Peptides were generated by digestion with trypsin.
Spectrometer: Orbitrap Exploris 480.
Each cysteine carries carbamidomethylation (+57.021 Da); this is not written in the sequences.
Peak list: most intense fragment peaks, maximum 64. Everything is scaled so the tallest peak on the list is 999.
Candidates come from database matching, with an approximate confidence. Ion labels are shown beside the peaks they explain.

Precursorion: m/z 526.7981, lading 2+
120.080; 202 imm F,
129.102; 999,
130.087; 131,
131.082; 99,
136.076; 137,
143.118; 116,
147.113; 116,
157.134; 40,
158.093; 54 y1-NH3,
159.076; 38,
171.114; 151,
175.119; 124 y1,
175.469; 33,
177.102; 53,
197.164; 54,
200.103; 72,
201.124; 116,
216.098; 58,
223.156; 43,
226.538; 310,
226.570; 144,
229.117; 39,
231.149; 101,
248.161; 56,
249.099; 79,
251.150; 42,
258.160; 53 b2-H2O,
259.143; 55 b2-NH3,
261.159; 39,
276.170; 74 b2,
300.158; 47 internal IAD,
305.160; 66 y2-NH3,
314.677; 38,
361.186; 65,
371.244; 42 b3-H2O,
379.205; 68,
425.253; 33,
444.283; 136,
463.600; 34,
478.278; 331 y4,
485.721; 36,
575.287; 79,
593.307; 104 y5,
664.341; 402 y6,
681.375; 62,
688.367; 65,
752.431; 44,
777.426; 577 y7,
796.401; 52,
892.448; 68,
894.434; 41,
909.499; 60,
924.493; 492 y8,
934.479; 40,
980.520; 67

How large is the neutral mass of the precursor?
1051.582 Da, where the mass equals 2 times (m/z − 1.00728).

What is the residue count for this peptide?
9 residues in total.

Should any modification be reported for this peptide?
No, nothing to report.

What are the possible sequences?
KFIADGVFR - near certain
Apparently also in the isolation window: SAGFLVDEGR [z=2] - b2 159.08, b3 216.10, y3 361.19, y6 688.37, y8 892.45